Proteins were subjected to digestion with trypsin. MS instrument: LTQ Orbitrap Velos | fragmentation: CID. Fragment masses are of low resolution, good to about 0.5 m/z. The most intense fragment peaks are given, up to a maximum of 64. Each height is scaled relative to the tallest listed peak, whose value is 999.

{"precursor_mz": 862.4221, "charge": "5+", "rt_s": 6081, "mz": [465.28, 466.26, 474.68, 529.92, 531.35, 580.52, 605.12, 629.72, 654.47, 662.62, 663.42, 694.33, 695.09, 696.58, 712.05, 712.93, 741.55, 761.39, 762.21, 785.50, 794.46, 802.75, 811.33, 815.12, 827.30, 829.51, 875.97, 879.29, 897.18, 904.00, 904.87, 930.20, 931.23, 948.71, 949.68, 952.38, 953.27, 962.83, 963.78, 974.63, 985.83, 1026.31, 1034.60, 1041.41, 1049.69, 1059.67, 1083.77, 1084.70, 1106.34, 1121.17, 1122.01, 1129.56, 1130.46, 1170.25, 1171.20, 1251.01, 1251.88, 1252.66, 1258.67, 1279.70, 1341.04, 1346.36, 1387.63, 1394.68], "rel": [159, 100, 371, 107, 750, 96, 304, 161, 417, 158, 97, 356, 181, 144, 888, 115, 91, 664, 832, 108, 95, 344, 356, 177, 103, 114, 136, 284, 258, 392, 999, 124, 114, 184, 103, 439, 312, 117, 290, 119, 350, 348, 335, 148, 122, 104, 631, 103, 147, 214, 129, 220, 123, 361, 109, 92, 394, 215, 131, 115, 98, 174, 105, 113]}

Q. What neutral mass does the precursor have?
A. The neutral mass is 4307.074 Da, from (m/z − 1.00728) × 5.

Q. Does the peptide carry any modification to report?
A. Yes (an iTRAQ 8-plex tag on the N-terminus, carbamidomethylation on C1, oxidation on M5, carbamidomethylation on C15 and an iTRAQ 8-plex tag on K27).

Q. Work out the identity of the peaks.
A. y5 948.71, y6²⁺ +I 531.35, y7²⁺ +F 605.12, y8²⁺ +V 654.47, y9²⁺ +D 712.05, y13²⁺ 904.00, y14²⁺ +Y 985.83, y15²⁺ +Q 1049.69, y17³⁺ +FC[Carbamidomethyl] 802.75, y19²⁺ +QF 1341.04, y21³⁺ +LQ 974.63, b1 +[iTRAQ8plex]-C[Carbamidomethyl] 465.28, b8 1258.67, b9 +E 1387.63, b15²⁺ 1106.34, b16²⁺ +Q 1170.25, b17²⁺ +Y 1251.88, b7 or y16²⁺ 1129.56, y5 M+1 949.68

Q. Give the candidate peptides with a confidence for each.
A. [iTRAQ8plex]-C[Carbamidomethyl]TEDM[Oxidation]TAEELQQFFC[Carbamidomethyl]QYGEVVDVFIPK[iTRAQ8plex]PFR - firm

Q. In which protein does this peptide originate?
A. TAR DNA-binding protein 43 (Tardbp, A0A8I6GLU8, Rattus norvegicus), residues 198 to 227.

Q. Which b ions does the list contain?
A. b1, b8, b9, b15, b16 and b17.

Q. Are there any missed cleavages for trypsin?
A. It has none.